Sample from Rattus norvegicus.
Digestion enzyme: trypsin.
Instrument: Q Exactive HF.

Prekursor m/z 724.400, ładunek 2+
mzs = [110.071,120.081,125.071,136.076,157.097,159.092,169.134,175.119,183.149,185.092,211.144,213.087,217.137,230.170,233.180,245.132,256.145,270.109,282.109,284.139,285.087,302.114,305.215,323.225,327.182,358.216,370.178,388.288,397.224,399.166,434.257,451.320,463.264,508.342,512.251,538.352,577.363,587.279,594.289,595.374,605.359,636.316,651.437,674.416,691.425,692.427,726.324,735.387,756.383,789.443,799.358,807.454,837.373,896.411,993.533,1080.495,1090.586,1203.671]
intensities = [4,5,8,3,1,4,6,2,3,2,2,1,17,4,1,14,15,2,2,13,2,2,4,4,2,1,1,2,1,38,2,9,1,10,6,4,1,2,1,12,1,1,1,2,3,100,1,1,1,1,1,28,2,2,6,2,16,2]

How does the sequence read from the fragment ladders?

With a charge of 2+, the precursor at m/z 724.400 amounts to 1446.785 Da as a neutral molecule.

y-ion ladder, read starting at the C-terminus, from H2O plus a proton (19.018):
y1 451.320: +432.302 = K(+304.21)
y2 508.342: +57.022 = G
y3 595.374: +87.032 = S
y4 692.427: +97.053 = P
y5 807.454: +115.027 = D
y6 993.533: +186.079 = W
y7 1090.586: +97.053 = P
y8 1203.671: +113.085 = L/I
Spacing between the final y ion and MH+: 244.12 = a gap that fits F + P, or L/I + M (order open)

Reading the b ions from the N-terminus, with a proton (1.007) as the start:
b2 245.132: +244.125 = a gap that fits F + P, or L/I + M (order open)
b3 358.216: +113.084 = L/I

Reading, N- to C-terminus: [244.125]LPWDPSGK[TMTpro] (unresolved stretches are given as masses). L is written for L/I.

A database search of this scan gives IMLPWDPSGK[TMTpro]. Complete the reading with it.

244.125 = IM (calculated 244.125)
Peptide mass: 1446.787 Da (calculated).

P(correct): 99%
Peak labels: {"451.320": "y1", "508.342": "y2", "595.374": "y3", "692.427": "y4", "807.454": "y5", "993.533": "y6", "1090.586": "y7", "1203.671": "y8", "245.132": "b2", "358.216": "b3", "577.363": "y3-H2O", "674.416": "y4-H2O", "789.443": "y5-H2O", "217.137": "a2", "157.097": "int. PS-CO", "183.149": "int. LP-CO", "185.092": "int. PS", "211.144": "int. LP", "213.087": "int. DP", "256.145": "int. PW-CO", "284.139": "int. PW", "302.114": "int. WD", "397.224": "int. LPW", "399.166": "int. PWD", "512.251": "int. LPWD", "159.092": "Imm-W", "305.215": "cleaved tag"}